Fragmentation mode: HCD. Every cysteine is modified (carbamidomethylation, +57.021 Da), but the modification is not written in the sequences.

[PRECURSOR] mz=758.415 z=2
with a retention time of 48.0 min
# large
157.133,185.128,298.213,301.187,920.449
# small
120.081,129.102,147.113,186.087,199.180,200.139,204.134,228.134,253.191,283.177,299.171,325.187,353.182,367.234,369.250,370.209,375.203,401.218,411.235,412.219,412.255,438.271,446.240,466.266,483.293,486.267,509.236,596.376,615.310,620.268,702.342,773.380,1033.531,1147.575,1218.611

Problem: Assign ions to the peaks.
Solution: {"147.113": "y1 +K", "204.134": "y2 +G", "301.187": "y3 +P", "486.267": "y5 +GQ", "615.310": "y6 +E", "702.342": "y7 +S", "773.380": "y8 +A", "920.449": "y9 +F", "1033.531": "y10 +L", "1147.575": "y11 +N", "1218.611": "y12 +A", "185.128": "b2 +AL", "298.213": "b3 +L", "369.250": "b4 +A", "483.293": "b5 +N", "596.376": "b6 +L", "129.102": "y1-H2O", "283.177": "y3-H2O", "411.235": "y4-H2O", "412.219": "y4-NH3", "466.266": "b5-NH3", "157.133": "a2", "186.087": "internal AN", "200.139": "internal NL-CO", "228.134": "internal NL", "299.171": "internal LAN", "375.203": "internal NLF", "412.255": "internal LLAN", "446.240": "internal ANLF", "120.081": "F immonium"}

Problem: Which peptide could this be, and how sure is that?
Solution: ALLANLFASEGQPGK, 99%

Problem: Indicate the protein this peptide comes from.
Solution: Ester hydrolase C11orf54 (C11orf54, Q9H0W9), residues 155 to 169.

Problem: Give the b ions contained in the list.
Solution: b2, b3, b4, b5 and b6.

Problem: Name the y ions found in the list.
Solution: y1, y2, y3, y5, y6, y7, y8, y9, y10, y11 and y12.